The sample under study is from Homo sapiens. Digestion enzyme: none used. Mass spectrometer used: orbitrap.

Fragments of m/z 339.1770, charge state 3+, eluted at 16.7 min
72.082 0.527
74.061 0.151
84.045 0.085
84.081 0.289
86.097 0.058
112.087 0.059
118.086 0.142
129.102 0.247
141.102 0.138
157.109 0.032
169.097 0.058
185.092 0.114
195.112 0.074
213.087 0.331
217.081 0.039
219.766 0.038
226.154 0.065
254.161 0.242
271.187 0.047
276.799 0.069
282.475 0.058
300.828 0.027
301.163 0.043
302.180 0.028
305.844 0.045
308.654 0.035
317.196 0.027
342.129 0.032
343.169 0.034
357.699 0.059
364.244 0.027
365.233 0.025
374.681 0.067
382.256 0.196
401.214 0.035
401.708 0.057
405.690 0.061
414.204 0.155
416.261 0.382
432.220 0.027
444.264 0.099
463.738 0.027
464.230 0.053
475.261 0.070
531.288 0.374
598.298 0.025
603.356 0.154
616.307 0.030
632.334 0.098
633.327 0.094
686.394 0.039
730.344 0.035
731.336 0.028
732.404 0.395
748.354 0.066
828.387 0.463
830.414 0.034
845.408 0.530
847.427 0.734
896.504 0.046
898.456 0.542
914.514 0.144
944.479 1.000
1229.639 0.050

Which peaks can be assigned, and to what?
118.086  y1
475.261  y4
603.356  y5
302.180  y5^2
732.404  y6
847.427  y7
944.479  y8
169.097  b2
357.699  y6-H2O^2
463.738  y8-H2O^2
464.230  y8-NH3^2
141.102  a2
185.092  int. PD-CO
213.087  int. PD
342.129  int. PDE
72.082  imm(V)
84.045  imm(E-H2O)
84.081  imm(K-NH3)
112.087  imm(R-NH3)

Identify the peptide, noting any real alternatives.
1) APDEKRSNV: 0.99

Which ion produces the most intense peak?
Ion: y8. m/z: 944.479. Corresponds to the last 8 residues (PDEKRSNV), charge 1+.

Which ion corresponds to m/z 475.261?
mz=475.261; ion=y4; description=the last 4 residues (RSNV), charge 1+

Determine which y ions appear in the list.
y1, y4, y5, y6, y7 and y8.

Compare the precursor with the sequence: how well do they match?
Referenced to the computed m/z of 339.1771, the error is -0.2 ppm.